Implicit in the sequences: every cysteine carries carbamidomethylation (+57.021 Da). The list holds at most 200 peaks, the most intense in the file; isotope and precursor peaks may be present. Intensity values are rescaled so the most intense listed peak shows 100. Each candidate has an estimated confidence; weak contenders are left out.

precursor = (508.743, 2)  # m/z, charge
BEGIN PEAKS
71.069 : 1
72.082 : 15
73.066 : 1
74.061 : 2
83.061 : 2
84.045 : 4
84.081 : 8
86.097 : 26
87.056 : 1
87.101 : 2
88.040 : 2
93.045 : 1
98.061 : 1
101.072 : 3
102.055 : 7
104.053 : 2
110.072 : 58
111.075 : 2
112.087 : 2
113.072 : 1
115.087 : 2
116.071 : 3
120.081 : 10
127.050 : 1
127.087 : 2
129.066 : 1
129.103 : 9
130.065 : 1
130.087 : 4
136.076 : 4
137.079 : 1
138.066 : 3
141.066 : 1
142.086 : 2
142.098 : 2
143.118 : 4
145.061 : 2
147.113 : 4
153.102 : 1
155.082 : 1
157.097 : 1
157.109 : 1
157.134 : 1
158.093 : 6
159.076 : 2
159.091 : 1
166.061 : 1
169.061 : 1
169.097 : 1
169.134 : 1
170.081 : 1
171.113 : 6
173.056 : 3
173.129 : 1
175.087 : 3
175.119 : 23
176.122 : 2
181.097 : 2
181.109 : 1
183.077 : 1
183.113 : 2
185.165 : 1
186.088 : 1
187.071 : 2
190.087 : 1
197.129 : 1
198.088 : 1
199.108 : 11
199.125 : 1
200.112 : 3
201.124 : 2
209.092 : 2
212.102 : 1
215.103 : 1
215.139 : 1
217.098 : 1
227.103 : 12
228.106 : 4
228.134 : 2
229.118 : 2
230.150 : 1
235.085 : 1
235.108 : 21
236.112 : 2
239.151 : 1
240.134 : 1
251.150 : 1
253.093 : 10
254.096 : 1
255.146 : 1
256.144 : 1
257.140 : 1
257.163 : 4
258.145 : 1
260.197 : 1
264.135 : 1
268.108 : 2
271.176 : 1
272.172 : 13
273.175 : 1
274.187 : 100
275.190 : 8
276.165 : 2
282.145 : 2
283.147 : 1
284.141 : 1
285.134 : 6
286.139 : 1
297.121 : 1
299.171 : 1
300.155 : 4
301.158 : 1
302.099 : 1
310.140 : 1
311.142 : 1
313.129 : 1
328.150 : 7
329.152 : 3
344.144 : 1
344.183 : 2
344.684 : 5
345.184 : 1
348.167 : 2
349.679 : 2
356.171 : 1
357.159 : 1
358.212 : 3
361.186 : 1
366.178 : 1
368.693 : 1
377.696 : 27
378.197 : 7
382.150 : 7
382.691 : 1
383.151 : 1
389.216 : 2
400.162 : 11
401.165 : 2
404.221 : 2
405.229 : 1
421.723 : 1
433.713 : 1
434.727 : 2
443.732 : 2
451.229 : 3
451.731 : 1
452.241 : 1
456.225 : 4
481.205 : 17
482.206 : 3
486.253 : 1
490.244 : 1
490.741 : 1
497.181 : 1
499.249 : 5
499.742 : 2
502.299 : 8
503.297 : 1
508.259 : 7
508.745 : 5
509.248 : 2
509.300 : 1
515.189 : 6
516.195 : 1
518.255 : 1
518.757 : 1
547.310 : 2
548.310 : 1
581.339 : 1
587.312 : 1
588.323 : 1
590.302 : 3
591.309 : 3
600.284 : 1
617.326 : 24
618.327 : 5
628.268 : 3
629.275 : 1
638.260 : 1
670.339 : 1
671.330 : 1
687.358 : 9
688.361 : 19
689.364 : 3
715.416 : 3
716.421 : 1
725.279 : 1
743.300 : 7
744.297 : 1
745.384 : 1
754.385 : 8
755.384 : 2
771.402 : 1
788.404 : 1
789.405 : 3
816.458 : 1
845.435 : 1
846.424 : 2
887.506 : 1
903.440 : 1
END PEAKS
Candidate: DFHDLDVR
Confidence: almost certain, 99%
PTMs: none; Calculated monoisotopic mass: 1015.4723 Da; Share of listed intensity explained: 60%; Bond coverage: 7 of 7; From protein: Methionine--tRNA ligase (metG, Q1D8K2); Position in protein: 81-88; Precursor neutral mass: 1015.471 Da; Order taken from the database: none
Annotated peaks: imm(V) at 72.08, imm(L/I) at 86.10, imm(L/I) M+1 at 87.10, a1 at 88.04, imm(H) at 110.07, imm(H) M+1 at 111.08, imm(R-17) at 112.09, imm(F) at 120.08, y1-18 at 157.11, y1-17 at 158.09, y1 at 175.12, y1 M+1 at 176.12, internal DL-28 at 201.12, internal DV at 215.10, internal DL at 229.12, a2 at 235.11, a2 M+1 at 236.11, internal HD at 253.09, internal HD M+1 at 254.10, internal FH-28 at 257.14, y2-17 at 257.16, y2 at 274.19, y2 M+1 at 275.19, internal FH at 285.13, internal FH M+1 at 286.14, internal DLD at 344.14, internal HDL at 366.18, y6-18^2+ at 368.69, y6^2+ at 377.70, y6^2+ M+1 at 378.20, b3-18 at 382.15, b3-18 M+1 at 383.15, y3 at 389.22, b3 at 400.16, b3 M+1 at 401.17, y7^2+ at 451.23, y7^2+ M+1 at 451.73, internal HDLD at 481.21, internal HDLD M+1 at 482.21, b4-18 at 497.18, parent-18^2+ at 499.74, y4 at 502.30, y4 M+1 at 503.30, parent^2+ at 508.75, parent^2+ M+1 at 509.25, b4 at 515.19, b4 M+1 at 516.20, y5 at 617.33, y5 M+1 at 618.33, b5 at 628.27, b5 M+1 at 629.28, b6 at 743.30, b6 M+1 at 744.30, y6 at 754.39, y6 M+1 at 755.38
Probably mixed in: LGGAMLSDPR, 2+, precursor 508.76. Ions: b2 at 171.11, b3 at 228.13, y2 at 272.17, b4 at 299.17, y5 at 587.31, y9 at 903.44

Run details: The sample material stems from Myxococcus xanthus DK 1622. Recorded for this sample: strain: DK1622 derivative. Protease for the digest: trypsin. The spectra were recorded on Q Exactive.